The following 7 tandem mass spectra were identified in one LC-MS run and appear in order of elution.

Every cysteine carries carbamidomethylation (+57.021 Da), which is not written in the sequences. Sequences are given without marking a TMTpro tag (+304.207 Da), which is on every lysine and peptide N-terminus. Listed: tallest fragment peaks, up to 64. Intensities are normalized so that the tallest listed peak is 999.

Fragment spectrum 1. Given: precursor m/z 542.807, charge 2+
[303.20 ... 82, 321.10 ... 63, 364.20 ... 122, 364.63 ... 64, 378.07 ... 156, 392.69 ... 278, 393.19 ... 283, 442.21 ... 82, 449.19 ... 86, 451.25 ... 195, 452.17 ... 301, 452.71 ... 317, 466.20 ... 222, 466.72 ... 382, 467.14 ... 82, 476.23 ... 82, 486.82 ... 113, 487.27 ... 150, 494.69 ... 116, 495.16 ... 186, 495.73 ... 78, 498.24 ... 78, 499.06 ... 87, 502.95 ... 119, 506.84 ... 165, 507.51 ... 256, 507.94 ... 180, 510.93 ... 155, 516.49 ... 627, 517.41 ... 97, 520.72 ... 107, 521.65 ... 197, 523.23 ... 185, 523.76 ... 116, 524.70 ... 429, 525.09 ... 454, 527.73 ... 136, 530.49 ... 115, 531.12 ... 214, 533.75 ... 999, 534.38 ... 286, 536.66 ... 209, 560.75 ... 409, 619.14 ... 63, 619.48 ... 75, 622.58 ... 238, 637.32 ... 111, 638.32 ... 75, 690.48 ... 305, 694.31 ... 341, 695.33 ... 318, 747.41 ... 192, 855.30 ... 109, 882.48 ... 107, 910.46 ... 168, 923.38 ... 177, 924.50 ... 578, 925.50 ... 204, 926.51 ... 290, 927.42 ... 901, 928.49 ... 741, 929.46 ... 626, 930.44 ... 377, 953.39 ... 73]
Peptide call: SNLAGYR (high, 90%)
Peak annotations: 466.72 y4, 619.48 b3, 690.48 b4, 364.63 a1, 533.75 p-H2O^2+

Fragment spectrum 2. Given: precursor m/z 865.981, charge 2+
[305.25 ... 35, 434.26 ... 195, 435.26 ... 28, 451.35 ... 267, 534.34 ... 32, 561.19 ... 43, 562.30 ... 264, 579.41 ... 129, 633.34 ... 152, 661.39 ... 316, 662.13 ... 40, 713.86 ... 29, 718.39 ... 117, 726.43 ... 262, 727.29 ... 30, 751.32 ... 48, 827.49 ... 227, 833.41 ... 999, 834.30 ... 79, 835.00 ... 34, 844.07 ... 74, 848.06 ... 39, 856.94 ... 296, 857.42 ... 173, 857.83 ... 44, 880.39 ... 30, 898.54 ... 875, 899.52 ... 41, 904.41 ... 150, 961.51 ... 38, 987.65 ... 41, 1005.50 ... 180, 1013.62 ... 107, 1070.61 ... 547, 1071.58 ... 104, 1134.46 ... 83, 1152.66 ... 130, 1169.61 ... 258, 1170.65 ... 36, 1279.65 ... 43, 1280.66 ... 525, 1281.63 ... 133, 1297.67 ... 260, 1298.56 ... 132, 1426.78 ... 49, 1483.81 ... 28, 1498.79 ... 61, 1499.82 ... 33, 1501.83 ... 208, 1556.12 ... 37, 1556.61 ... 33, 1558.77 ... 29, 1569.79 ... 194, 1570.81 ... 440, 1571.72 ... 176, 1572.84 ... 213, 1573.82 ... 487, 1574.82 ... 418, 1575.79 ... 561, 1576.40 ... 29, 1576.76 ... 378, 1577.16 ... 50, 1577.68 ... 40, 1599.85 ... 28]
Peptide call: EQVGDATFQK (very high, 99%)
Peak annotations: 451.35 y1, 579.41 y2, 726.43 y3, 827.49 y4, 898.54 y5, 1013.62 y6, 1070.61 y7, 1169.61 y8, 1297.67 y9, 434.26 b1, 562.30 b2, 661.39 b3, 718.39 b4, 833.41 b5, 904.41 b6, 1005.50 b7, 1280.66 b9, 1279.65 y9-H2O, 987.65 b7-H2O, 534.34 a2, 633.34 a3, 1152.66 b8 or y8-NH3, 856.94 p-H2O^2+, 435.26 b1 13C, 727.29 y3 13C, 834.30 b5 13C, 899.52 y5 13C, 1071.58 y7 13C, 1170.65 y8 13C, 1281.63 b9 13C, 1298.56 y9 13C

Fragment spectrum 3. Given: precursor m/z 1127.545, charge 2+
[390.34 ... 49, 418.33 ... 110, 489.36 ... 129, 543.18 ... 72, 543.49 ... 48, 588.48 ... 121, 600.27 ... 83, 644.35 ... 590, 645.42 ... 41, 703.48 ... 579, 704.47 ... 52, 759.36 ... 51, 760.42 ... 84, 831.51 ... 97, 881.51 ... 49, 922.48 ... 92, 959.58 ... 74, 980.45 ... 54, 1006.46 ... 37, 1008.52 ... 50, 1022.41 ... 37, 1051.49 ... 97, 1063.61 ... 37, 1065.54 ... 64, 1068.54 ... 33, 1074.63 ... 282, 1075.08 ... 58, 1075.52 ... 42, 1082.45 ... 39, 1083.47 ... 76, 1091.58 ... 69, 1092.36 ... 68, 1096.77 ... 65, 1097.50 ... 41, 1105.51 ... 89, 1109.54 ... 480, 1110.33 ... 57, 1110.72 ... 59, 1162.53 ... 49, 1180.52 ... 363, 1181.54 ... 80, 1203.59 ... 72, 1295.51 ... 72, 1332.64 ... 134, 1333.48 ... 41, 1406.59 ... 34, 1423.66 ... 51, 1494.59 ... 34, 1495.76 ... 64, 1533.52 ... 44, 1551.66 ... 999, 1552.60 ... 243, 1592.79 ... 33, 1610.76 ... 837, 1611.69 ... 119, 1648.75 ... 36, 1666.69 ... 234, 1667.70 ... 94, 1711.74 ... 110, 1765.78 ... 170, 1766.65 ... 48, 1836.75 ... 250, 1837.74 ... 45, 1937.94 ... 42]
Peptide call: LAVDGAQDEEYDTPEAAR (very high, 99%)
Peak annotations: 543.18 y5, 644.35 y6, 759.36 y7, 922.48 y8, 1051.49 y9, 1180.52 y10, 1295.51 y11, 1423.66 y12, 1494.59 y13, 1551.66 y14, 1666.69 y15, 1765.78 y16, 1836.75 y17, 418.33 b1, 489.36 b2, 588.48 b3, 703.48 b4, 760.42 b5, 831.51 b6, 959.58 b7, 1074.63 b8, 1203.59 b9, 1332.64 b10, 1495.76 b11, 1610.76 b12, 1711.74 b13, 1937.94 b15, 1162.53 y10-H2O, 1406.59 y12-NH3, 1648.75 y15-H2O, 1592.79 b12-H2O, 390.34 a1, 645.42 y6 13C, 704.47 b4 13C, 1181.54 y10 13C, 1333.48 b10 13C, 1552.60 y14 13C, 1611.69 b12 13C, 1667.70 y15 13C, 1766.65 y16 13C, 1837.74 y17 13C

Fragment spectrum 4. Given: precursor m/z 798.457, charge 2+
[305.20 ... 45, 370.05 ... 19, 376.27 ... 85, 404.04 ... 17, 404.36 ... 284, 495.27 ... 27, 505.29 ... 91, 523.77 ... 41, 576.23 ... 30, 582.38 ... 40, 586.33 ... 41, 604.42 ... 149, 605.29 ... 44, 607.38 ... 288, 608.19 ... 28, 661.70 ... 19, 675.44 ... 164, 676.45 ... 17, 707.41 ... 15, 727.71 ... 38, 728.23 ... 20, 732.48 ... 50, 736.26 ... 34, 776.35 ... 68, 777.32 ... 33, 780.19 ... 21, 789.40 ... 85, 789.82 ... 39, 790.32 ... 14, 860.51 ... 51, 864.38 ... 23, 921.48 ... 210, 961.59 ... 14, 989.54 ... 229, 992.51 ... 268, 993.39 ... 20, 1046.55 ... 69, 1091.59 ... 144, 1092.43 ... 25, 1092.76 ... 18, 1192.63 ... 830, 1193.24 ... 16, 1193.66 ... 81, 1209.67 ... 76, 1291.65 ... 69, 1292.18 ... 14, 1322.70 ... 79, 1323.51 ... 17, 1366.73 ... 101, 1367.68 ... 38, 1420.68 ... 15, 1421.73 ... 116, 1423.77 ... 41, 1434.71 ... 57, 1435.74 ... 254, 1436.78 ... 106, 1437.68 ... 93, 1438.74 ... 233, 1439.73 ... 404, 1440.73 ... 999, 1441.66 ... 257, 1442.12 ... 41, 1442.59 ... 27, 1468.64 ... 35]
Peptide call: VTVAGQEGYLVR (very high, 99%)
Peak annotations: 607.38 y5, 736.26 y6, 864.38 y7, 921.48 y8, 992.51 y9, 1091.59 y10, 1192.63 y11, 404.36 b1, 505.29 b2, 604.42 b3, 675.44 b4, 732.48 b5, 860.51 b6, 989.54 b7, 1046.55 b8, 1209.67 b9, 1322.70 b10, 1421.73 b11, 586.33 b3-H2O, 376.27 a1, 789.40 p-H2O^2+, 605.29 b3 13C, 608.19 y5 13C, 676.45 b4 13C, 993.39 y9 13C, 1092.43 y10 13C, 1323.51 b10 13C

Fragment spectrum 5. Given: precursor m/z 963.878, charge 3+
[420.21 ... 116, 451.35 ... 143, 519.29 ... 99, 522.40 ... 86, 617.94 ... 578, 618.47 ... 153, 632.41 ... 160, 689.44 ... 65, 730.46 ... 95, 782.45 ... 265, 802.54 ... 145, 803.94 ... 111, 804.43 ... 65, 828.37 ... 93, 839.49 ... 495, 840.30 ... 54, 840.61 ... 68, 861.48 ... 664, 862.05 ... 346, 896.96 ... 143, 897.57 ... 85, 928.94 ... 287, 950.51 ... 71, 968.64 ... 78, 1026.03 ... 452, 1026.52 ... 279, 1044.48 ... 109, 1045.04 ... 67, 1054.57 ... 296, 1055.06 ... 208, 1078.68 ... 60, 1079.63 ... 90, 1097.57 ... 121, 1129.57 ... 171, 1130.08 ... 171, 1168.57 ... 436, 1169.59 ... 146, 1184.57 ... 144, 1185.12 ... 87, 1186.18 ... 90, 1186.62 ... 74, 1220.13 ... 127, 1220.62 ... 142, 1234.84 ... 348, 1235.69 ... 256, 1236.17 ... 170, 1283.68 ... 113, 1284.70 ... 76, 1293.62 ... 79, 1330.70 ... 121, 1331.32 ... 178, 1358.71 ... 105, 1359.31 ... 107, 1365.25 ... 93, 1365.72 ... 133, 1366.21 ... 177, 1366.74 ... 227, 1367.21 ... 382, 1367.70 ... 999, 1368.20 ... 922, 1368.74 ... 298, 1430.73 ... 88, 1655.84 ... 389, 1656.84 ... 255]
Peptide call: DVLGLKPQFDAEEGPYAK (very high, 99%)
Peak annotations: 451.35 y1, 522.40 y2, 782.45 y4, 839.49 y5, 968.64 y6, 1097.57 y7, 1168.57 y8, 1283.68 y9, 1430.73 y10, 1655.84 y12, 828.37 y12^2+, 1044.48 y13^2+, 1129.57 y15^2+, 1186.18 y16^2+, 1236.17 y17^2+, 420.21 b1, 519.29 b2, 632.41 b3, 689.44 b4, 802.54 b5, 1234.84 b6, 617.94 b6^2+, 730.46 b8^2+, 803.94 b9^2+, 861.48 b10^2+, 896.96 b11^2+, 1026.03 b13^2+, 1054.57 b14^2+, 1184.57 b16^2+, 1220.62 b17^2+, 950.51 y6-H2O, 1079.63 y7-H2O, 840.30 y5 13C, 1169.59 y8 13C, 1284.70 y9 13C, 1656.84 y12 13C

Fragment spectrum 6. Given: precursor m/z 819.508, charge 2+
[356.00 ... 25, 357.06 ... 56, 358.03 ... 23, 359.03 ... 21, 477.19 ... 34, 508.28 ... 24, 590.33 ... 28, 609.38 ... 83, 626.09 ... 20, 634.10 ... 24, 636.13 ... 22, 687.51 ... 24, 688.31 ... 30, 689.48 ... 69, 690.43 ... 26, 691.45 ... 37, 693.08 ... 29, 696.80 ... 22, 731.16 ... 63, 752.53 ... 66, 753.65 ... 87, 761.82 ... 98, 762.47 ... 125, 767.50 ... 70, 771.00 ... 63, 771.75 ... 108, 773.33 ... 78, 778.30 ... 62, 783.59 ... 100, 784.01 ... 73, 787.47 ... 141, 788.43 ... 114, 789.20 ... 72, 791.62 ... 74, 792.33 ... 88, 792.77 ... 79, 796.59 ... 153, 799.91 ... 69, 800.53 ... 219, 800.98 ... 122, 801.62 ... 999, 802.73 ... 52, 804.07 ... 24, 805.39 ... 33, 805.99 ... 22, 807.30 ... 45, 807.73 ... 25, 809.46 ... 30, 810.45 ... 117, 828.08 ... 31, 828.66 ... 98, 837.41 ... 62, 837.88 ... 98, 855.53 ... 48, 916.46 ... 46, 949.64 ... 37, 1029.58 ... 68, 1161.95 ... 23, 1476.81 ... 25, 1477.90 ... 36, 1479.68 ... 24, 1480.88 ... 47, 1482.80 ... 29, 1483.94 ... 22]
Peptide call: GDLVQVITGK (high, 90%)
Peak annotations: 508.28 y2, 609.38 y3, 949.64 y6, 477.19 b2, 590.33 b3, 689.48 b4, 916.46 b6, 1029.58 b7, 800.53 b5-NH3, 810.45 p-H2O^2+, 690.43 b4 13C

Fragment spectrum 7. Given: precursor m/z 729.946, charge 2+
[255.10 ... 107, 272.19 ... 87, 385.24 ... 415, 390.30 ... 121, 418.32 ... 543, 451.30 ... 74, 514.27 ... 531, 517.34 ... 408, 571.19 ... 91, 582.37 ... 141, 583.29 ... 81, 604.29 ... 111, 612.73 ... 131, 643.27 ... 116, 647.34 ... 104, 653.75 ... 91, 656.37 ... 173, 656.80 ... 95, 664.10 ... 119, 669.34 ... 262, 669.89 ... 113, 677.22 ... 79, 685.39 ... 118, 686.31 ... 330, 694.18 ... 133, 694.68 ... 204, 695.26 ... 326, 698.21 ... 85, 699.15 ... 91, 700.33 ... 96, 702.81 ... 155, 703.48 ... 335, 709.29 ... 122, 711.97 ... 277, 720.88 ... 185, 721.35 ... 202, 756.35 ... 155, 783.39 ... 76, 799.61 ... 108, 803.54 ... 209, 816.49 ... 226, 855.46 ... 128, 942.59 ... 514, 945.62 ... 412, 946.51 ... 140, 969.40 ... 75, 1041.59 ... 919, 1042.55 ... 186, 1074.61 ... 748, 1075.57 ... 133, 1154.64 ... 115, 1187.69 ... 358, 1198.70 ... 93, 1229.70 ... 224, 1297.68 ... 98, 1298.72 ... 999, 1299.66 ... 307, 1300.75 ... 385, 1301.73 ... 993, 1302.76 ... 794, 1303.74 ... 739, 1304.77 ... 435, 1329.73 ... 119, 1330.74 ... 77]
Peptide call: LVSVLEELPR (very high, 99%)
Peak annotations: 272.19 y2, 385.24 y3, 514.27 y4, 643.27 y5, 756.35 y6, 855.46 y7, 942.59 y8, 1041.59 y9, 418.32 b1, 517.34 b2, 604.29 b3, 703.48 b4, 816.49 b5, 945.62 b6, 1074.61 b7, 1187.69 b8, 255.10 y2-NH3, 685.39 b4-H2O, 390.30 a1, 720.88 p-H2O^2+, 946.51 b6 13C, 1042.55 y9 13C, 1075.57 b7 13C

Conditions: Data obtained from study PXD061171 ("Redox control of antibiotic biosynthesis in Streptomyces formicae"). Source species: Streptomyces formicae. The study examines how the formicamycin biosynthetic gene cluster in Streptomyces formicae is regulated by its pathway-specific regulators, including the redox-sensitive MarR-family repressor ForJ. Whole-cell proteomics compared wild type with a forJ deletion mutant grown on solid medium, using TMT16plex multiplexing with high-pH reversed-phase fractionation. Recorded for this sample: material: whole-cell biomass; medium: SFM agar; time: 5 days growth. enzyme=trypsin. Fragmentation by CID; spectra measured on Orbitrap Eclipse. Fragment tolerance: 0.5 m/z.